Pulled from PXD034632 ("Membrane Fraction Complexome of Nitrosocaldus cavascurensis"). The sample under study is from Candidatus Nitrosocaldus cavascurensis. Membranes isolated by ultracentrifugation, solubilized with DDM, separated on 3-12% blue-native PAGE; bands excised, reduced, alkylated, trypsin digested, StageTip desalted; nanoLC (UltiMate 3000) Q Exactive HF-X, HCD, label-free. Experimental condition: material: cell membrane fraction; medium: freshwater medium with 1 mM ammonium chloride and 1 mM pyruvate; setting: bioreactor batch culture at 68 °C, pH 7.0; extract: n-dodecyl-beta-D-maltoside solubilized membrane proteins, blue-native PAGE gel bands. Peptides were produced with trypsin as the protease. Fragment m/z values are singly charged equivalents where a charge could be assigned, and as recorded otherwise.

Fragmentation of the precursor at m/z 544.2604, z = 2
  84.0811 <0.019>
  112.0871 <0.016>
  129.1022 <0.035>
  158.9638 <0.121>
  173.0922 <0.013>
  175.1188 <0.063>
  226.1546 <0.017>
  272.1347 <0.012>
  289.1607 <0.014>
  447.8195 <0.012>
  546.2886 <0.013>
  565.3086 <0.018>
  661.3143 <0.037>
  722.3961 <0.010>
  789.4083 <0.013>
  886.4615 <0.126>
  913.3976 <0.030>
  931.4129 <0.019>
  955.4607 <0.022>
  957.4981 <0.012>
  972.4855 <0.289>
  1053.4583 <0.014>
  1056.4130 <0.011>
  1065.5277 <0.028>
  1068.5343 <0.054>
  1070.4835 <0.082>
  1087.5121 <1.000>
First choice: DKQEYINR + a sodium ion in place of a proton (+21.982 Da) (site open), probability 90%
Protein: Putative membrane protein (NCAV_0243, A0A2K5AP76)
Protein positions: 115-122
Observed mass: 1086.506 Da
Identified fragments: 175.1188 [y(1)] | 289.1607 [y(2)] | 565.3086 [y(4)] | 972.4855 [y(7)] | 913.3976 [b(7)] | 272.1347 [y(2)-NH3] | 955.4607 [y(7)-NH3] | 1087.5121 [precursor] | 84.0811 [immonium K-NH3] | 112.0871 [immonium R-NH3]